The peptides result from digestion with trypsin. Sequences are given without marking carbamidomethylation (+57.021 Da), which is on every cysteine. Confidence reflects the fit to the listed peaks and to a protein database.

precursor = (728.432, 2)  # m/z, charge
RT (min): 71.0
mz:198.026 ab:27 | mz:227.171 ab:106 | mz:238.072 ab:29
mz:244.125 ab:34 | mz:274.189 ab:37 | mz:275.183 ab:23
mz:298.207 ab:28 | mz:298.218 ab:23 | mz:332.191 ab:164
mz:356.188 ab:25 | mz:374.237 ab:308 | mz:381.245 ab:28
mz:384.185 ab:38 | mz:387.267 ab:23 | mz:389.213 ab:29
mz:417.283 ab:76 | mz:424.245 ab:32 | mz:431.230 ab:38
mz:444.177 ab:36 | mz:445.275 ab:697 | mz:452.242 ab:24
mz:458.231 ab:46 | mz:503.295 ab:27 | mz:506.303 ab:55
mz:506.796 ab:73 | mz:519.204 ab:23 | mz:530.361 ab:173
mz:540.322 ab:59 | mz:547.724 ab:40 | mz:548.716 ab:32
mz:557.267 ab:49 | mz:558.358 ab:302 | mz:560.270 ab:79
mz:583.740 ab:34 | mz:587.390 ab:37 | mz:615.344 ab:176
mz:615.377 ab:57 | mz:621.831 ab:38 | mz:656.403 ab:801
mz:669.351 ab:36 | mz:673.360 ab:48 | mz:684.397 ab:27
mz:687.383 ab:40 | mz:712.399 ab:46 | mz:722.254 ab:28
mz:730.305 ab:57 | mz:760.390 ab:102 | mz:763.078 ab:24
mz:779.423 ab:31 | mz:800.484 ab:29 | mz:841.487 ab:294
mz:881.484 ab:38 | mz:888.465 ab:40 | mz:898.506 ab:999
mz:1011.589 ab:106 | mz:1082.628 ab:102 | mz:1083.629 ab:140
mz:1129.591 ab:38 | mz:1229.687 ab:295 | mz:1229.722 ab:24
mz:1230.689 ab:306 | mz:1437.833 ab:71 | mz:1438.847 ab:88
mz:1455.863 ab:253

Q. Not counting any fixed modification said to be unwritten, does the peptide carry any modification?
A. No reportable modification.

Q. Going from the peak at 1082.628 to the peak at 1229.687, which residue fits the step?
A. The match is phenylalanine (F): gap 147.059, residue mass 147.068.

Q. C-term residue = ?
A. Arginine [R].

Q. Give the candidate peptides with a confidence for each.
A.
* LIFAIGNAPTALVR (98%)

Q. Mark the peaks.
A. b2 (227.17), y2 (274.19), int IFA (332.19), int AIGN (356.19), b3 (374.24), int NAPT (384.19), y3 (387.27), int FAIG (389.21), a4 (417.28), b4 (445.28), y10^2 (506.30), a5 (530.36), b5 (558.36), y12^2 (615.34), b6 (615.38), y6 (656.40), b7-NH3 (712.40), y8 (841.49), y9-NH3 (881.48), y9 (898.51), y10 (1011.59), y11 (1082.63), y12 (1229.69), y12 iso1 (1230.69), p (1455.86)

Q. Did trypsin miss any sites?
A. None were missed.